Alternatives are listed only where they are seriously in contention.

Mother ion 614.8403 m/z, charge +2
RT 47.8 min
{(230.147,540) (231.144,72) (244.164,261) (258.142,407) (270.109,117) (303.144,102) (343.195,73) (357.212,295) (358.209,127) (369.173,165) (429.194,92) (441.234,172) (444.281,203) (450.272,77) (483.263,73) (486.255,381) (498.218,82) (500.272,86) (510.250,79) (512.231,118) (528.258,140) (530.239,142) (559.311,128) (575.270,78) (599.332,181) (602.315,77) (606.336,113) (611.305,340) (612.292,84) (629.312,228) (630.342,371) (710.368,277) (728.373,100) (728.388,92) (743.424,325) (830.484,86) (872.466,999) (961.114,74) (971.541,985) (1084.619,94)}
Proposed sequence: [Carbamidomethyl]-SLVEIADTVPK 85%
Mods: carbamidomethylation on the N-terminus | Molecular formula: C54H93N13O19 | Theoretical neutral mass: 1227.6711 Da | Bond coverage: 8 of 10 | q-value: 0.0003 | Measured neutral mass: 1227.666 Da | Residues whose order the peaks leave open: T8-V9, P10-K11
Peak assignments: a2 = 230.147, y2 = 244.164, b2 = 258.142, b3 = 357.212, int(EIAD) = 429.194, y4 = 444.281, b4 = 486.255, y5 = 559.311, b5 = 599.332, precursor-NH3^2 = 606.336, y6 = 630.342, y7 = 743.424, y8 = 872.466, y9 = 971.541, y10 = 1084.619

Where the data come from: The sample was sourced from Homo sapiens. Experimental condition: strain: FreeStyle 293-F; material: cells; treatment: glucagon (1-29); dose: 1 µM; time: 10 min. Enzyme used for proteolysis: trypsin.